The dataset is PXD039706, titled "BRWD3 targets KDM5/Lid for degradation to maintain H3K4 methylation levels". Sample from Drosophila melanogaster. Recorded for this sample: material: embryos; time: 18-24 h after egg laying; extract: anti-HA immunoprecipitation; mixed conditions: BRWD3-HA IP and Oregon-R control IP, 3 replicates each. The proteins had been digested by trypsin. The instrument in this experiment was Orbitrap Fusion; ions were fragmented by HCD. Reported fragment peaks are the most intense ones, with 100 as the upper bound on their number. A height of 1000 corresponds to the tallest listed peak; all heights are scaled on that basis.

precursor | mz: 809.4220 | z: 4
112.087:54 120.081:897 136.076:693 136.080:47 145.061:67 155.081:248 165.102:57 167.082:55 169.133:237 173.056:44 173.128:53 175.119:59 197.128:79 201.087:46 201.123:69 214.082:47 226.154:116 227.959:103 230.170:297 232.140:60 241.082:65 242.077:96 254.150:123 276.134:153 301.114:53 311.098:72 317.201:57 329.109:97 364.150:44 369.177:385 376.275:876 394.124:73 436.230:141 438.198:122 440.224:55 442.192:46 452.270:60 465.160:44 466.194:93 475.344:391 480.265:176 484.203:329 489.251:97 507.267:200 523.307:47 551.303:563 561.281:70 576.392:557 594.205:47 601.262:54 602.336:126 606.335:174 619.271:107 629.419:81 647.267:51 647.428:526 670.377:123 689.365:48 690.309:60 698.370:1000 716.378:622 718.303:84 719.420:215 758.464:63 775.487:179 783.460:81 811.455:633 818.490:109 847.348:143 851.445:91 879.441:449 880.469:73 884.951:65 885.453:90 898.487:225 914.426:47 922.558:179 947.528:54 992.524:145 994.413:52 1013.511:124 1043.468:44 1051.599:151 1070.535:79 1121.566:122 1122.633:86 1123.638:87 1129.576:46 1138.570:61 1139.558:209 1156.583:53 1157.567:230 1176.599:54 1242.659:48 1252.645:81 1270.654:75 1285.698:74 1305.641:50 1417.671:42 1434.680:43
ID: (+229.16)-SYAFLSN(+0.98)GSLPVPGVDDYAEFQATVK(+229.16) (prob. 0.99)
Modifications: a TMT 6/10/11-plex tag on the N-terminus, deamidation on N7 and a TMT 6/10/11-plex tag on K26; Molecular formula: C143[13C]8H226N30[15N]2O46; Precursor mass error: +1.6 ppm; Explained intensity: 70%; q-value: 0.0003; Measured neutral mass: 3233.659 Da
Marked peaks:
698.370	b(4)
120.081	imm F
376.275	y(1)
136.076	imm Y
811.455	b(5)
551.303	b(3)
576.392	y(3)
647.428	y(4)
475.344	y(2)
369.177	internal-PGVD
484.203	internal-PGVDD
230.170	cleaved tag
155.081	internal-PG
169.133	internal-PV-CO
1157.567	b(9)
898.487	b(6)
1139.558	b(9)-H2O
922.558	y(6)
775.487	y(5)
480.265	b(2)
276.134	internal-FQ
1051.599	y(7)
1013.511	b(7)
254.150	internal-VPG
670.377	a(4)
885.453	y(14)²⁺+i
1123.638	y(8)+i
1122.633	y(8)
783.460	a(5)
629.419	y(4)-H2O
1252.645	b(10)-H2O
197.128	internal-PV
1070.535	b(8)
1270.654	b(10)
1285.698	y(9)
394.124	internal-DDY
880.469	b(6)-H2O
201.123	internal-LS
145.061	internal-GS
884.951	y(14)²⁺
758.464	y(5)-NH3
452.270	a(2)
317.201	b(1)
173.128	internal-LS-CO
647.267	internal-PGVDDY
1242.659	a(10)
523.307	a(3)
201.087	internal-AE
1129.576	a(9)
173.056	internal-N(+0.98)G
364.150	internal-YAE
465.160	internal-DDYA